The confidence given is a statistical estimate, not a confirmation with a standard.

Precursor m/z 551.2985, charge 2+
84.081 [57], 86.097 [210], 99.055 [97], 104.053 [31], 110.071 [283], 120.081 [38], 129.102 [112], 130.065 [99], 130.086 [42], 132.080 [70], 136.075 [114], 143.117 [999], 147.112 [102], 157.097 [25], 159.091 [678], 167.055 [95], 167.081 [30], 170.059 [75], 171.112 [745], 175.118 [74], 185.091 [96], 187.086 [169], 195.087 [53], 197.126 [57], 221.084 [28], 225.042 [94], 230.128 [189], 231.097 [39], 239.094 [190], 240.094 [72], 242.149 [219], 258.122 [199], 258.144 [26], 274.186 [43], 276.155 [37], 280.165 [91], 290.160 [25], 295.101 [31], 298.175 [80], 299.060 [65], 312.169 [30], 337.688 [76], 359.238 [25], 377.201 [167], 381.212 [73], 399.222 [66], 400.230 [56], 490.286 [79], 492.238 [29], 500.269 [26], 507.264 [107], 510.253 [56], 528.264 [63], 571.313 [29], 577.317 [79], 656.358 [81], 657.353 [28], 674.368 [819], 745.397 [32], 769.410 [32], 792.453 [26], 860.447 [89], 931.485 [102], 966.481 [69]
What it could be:
1) AVAWPSLTEK, 99%
Modifications: none
Calculated mass: 1100.5866 Da
Protein match: Putative 2,3-bisphosphoglycerate-independent phosphoglycerate mutase (apgM, A0A0K2GIS0)
Taxon: Nitrospira moscoviensis
Stretches of unproven order: A1-V2
Explained peaks:
84.081 imm(K-NH3)
86.097 imm(L/I)
129.102 y1-H2O
130.086 y1-NH3
143.117 a2
147.112 y1
157.097 int(PS-CO)
159.091 imm(W)
167.081 int(PS-H2O)
171.112 b2
185.091 int(PS)
230.128 int(AW-CO)
231.097 int(TE)
242.149 b3
258.122 int(AW)
258.144 y2-H2O
276.155 y2
280.165 int(PSL-H2O)
298.175 int(PSL)
337.688 y6++
377.201 y3
399.222 int(PSLT)
490.286 y4
507.264 b5-H2O
528.264 int(PSLTE)
577.317 y5
656.358 y6-H2O
674.368 y6
860.447 y7
931.485 y8

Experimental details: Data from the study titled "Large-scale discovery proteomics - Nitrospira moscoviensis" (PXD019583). Taxonomy: Nitrospira moscoviensis. Sample details: run type: fraction series; strain: M-1; genome: NZ_CP011801.1; material: cells; medium: NOB mineral salts medium with nitrite; setting: membrane bioreactor, steady state; extract: soluble protein fraction, high pH reversed-phase fractionated; fraction: high pH fraction 6. Enzyme used for proteolysis: trypsin. Which instrument? Q Exactive.